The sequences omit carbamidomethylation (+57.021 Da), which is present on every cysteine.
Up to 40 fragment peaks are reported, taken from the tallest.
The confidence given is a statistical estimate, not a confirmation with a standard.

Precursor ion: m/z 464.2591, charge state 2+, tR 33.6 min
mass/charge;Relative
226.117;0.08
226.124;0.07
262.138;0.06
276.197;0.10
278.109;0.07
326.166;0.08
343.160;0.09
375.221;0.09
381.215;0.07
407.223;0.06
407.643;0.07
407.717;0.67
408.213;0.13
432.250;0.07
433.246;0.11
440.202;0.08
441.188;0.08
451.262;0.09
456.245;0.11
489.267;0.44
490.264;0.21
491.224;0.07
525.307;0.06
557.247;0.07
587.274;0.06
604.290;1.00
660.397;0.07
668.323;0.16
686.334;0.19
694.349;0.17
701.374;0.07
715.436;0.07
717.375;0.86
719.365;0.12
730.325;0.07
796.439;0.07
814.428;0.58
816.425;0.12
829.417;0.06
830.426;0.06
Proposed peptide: LPLDGGLDK
Assignment confidence: 99%
Chemical formula: C41H70N10O14; Bond coverage: 6 of 8; Source protein: Protein mono-ADP-ribosyltransferase PARP14 (PARP14, Q460N5); Location: 128-136; Protein's organism: Homo sapiens; Precursor neutral mass: 926.504 Da; Order not shown by the fragments: D8-K9
Fragment matches: y(2) (262.138) | y(3) (375.221) | y(5) (489.267) | y(6) (604.290) | y(7) (717.375) | y(8) (814.428) | y(8) 2+ (407.717) | int. LDGG (343.160)

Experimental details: This one is from Homo sapiens. The sample: material: esophagogastric junction tissue. Enzyme used for proteolysis: trypsin. The instrument in this experiment was autoflex.